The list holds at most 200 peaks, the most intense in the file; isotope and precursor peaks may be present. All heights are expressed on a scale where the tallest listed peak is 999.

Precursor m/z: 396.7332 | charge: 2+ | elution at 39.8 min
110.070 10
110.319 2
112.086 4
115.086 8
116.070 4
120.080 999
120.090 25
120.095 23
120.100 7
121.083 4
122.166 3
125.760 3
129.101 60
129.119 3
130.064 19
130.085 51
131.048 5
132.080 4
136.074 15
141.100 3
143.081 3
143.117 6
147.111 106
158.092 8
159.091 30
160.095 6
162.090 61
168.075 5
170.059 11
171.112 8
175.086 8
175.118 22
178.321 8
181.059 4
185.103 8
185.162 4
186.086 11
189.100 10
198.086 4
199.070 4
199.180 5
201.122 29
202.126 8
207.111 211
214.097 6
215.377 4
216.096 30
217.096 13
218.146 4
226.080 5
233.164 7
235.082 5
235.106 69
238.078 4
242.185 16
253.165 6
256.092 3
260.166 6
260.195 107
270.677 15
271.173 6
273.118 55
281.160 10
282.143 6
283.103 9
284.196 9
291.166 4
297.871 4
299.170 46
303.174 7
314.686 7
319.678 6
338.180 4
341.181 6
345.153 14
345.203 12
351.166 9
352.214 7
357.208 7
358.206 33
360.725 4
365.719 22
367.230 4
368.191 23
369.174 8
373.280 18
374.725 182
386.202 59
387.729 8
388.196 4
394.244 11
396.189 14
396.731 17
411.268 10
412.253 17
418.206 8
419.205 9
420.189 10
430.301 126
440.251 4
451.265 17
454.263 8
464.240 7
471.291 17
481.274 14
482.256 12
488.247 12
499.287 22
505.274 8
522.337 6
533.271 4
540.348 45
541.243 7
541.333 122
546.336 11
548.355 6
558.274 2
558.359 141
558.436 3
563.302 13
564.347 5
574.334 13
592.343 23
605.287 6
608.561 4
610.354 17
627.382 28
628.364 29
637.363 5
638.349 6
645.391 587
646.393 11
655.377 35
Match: FSQGLLK
ID confidence: 99%
Formula: C37H61N9O10
Error: -2.9 ppm
Order not shown by the fragments: none
Peak annotations:
mz,ion
120.080,Imm-F
129.101,y1-18
130.085,y1-17
143.117,int(GL-28)
147.111,y1
158.092,int(QG-28)
171.112,int(GL)
186.086,int(QG)
198.086,int(SQ-18)
207.111,a2
216.096,int(SQ)
217.096,b2-18
235.106,b2
242.185,y2-18
260.195,y2
271.173,y5-17^2
273.118,int(SQG)
284.196,int(GLL)
299.170,int(QGL)
314.686,y6-17^2
345.153,b3-18
373.280,y3
386.202,int(SQGL)
387.729,precursor-18^2
396.731,precursor^2
412.253,int(QGLL)
420.189,b4
430.301,y4
505.274,a5
533.271,b5
541.333,y5-17
558.359,y5
627.382,y6-18
628.364,y6-17
645.391,y6
646.393,y6 M+1

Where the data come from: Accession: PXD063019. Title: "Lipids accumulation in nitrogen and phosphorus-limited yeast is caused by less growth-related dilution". The study covers Yarrowia lipolytica and Rhodotorula toruloides. The study tests whether lipid accumulation in nitrogen- or phosphorus-limited oleaginous yeasts comes from higher lipid biosynthetic flux or from less dilution by growth, using 13C-glucose tracing and quantitative proteomics in Rhodotorula toruloides and Yarrowia lipolytica. These runs are label-free, absolute-quantification proteomics of R. toruloides lysate spiked with the UPS2 standard and fractionated by reverse-phase HPLC. The sample: strain: IFO0880; material: cells; method: label-free data-dependent acquisition, Orbitrap Fusion Lumos. Proteolysis: trypsin. The experiment used HCD for fragmentation.